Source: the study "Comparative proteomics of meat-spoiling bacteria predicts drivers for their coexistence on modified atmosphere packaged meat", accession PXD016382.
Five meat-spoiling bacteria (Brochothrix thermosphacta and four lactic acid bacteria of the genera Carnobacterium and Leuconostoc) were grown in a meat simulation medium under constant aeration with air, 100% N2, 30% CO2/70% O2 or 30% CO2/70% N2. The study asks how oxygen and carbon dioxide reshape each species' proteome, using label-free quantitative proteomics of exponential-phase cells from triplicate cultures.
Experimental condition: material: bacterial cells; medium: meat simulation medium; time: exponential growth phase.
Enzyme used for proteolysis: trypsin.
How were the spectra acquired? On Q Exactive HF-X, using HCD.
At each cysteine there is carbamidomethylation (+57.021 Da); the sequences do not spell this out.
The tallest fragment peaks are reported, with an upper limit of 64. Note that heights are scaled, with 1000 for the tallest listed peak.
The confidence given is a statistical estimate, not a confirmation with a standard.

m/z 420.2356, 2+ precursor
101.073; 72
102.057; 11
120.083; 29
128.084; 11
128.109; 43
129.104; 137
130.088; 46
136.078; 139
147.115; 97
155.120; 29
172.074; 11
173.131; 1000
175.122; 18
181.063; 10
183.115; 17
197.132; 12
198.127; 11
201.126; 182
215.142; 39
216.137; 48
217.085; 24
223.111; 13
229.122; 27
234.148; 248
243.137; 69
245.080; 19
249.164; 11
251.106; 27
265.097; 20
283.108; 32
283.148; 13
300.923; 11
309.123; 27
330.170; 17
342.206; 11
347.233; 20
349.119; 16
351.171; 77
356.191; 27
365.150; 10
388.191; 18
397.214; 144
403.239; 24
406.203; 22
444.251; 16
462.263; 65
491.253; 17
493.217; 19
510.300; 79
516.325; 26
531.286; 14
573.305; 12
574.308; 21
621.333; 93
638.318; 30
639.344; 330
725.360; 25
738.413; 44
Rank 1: TVELYSK (confidence 99%)
Share of listed intensity explained: 78%
Cleavages seen: 6 of 6
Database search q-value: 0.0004
Peak identities: Imm-E at 102.057 | y1-H2O at 129.104 | y1-NH3 at 130.088 | Imm-Y at 136.078 | y1 at 147.115 | a2 at 173.131 | b2-H2O at 183.115 | b2 at 201.126 | internal-EL-CO at 215.142 | y2-H2O at 216.137 | internal-YS-CO at 223.111 | internal-VE at 229.122 | y2 at 234.148 | internal-EL at 243.137 | internal-YS at 251.106 | b3 at 330.170 | internal-VEL at 342.206 | internal-ELY-H2O at 388.191 | y3 at 397.214 | internal-ELY at 406.203 | y4 at 510.300 | y5-H2O at 621.333 | y5 at 639.344 | y6 at 738.413